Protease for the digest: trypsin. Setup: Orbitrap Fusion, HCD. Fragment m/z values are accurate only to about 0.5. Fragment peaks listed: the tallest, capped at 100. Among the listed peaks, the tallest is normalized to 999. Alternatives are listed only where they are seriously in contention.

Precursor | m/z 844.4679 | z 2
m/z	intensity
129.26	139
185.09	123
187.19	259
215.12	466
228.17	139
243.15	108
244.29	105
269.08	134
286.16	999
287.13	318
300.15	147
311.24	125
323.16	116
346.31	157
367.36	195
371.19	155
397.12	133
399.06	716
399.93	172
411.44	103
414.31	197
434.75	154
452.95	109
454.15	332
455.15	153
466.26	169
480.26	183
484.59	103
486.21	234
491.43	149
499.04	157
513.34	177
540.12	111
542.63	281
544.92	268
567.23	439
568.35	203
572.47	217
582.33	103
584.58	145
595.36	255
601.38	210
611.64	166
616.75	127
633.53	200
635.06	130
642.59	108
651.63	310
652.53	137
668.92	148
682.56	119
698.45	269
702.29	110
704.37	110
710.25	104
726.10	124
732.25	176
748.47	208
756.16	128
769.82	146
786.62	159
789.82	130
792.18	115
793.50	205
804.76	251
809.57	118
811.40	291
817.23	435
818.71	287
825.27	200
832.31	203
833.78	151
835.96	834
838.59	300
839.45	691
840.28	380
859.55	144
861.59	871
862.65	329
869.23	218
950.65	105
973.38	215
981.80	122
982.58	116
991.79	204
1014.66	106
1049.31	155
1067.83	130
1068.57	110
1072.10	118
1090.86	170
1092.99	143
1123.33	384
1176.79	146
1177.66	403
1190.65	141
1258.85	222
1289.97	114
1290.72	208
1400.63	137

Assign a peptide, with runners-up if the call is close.
DVAILSVEPIGNYAVK
ID confidence: 0.99

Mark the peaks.
y4 at 480.26 | y8 at 861.59 | y11 at 1176.79 | b2 at 215.12 | b3 at 286.16 | b4 at 399.06 | b7 at 698.45 | y2-18 at 228.17 | b8-18 at 809.57 | b12-18 at 1190.65 | a2 at 187.19 | a4 at 371.19 | p-18^2 at 835.96 | b4 M+1 at 399.93 | y8 M+1 at 862.65

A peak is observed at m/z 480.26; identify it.
For m/z 480.26, the assignment is y4: the last 4 residues (YAVK), charge 1+.

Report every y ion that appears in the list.
y4, y8 and y11.

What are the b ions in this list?
b2, b3, b4 and b7.